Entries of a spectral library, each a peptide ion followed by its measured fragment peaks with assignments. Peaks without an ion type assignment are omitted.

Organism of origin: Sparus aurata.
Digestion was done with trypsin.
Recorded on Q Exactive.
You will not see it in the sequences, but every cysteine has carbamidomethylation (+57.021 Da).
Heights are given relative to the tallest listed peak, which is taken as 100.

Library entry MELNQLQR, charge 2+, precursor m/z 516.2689
84.045	11 E-H2O immonium
86.097	99 L/I immonium
87.056	6 N immonium
101.071	8 Q immonium
102.055	12 E immonium
104.053	100 M immonium
112.087	3 R-NH3 immonium
158.092	4 y1-NH3
175.118	36 y1
200.139	4 int(LN-CO)
215.138	10 int(EL-CO)
225.123	4 int(EL-H2O)
228.133	6 int(LN)
233.094	88 a2
242.149	3 int(QL)
243.079	2 b2-H2O
243.108	6 int(NQ)
243.133	5 int(EL)
261.089	82 b2
286.150	9 y2-NH3
303.176	19 y2
356.191	8 int(LNQ)
374.173	6 b3
399.233	3 y3-NH3
416.260	20 y3
469.276	2 int(LNQL)
527.291	6 y4-NH3
544.318	19 y4
641.333	7 y5-NH3
658.360	62 y5
754.418	7 y6-NH3
771.443	77 y6
882.475	5 y7-H2O
883.467	6 y7-NH3
900.486	26 y7
Reliability: very strong